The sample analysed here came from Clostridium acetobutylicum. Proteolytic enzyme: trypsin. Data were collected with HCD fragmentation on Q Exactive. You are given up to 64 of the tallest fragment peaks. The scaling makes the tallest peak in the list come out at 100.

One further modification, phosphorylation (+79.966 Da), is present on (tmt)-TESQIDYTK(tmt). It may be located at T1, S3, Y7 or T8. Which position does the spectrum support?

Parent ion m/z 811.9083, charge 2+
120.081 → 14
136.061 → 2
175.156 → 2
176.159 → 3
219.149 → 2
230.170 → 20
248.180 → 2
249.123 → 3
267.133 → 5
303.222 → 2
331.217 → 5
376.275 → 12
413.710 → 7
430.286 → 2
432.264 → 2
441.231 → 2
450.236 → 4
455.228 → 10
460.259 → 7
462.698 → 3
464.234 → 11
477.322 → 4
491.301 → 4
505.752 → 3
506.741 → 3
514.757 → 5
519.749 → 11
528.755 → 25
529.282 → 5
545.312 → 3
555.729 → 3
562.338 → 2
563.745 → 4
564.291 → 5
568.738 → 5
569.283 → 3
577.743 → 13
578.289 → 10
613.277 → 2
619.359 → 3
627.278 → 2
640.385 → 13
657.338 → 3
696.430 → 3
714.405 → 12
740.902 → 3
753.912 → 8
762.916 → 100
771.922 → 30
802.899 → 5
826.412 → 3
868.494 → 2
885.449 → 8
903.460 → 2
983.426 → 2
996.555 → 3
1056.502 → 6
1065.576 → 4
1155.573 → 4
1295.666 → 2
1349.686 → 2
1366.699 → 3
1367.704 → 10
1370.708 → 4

ion(s): b1 at 331.217 and b2 at 460.259 | fits: S3 | does not fit: T1. On the basis of y3 at 640.385, b6 at 983.426 and y6 at 996.555, the site that fits is S3, not Y7. It is S3, and not T8, that fits y2 at 477.322, y3 at 640.385 and y6 at 996.555. Site: S3. Peptide: (tmt)-TES(ph)QIDYTK(tmt).

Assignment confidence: 99%
Assigned peaks:
ion	m/z
tag ion	230.170
a1	303.222
b1	331.217
y1	376.275
a2	432.264
b2	460.259
y2	477.322
b3-H3PO4	529.282
y3	640.385
b4-H3PO4	657.338
precursor-H3PO4++	762.916
precursor-H2O++	802.899
y5	868.494
b6-H3PO4	885.449
b6	983.426
y6	996.555
y7-H3PO4	1065.576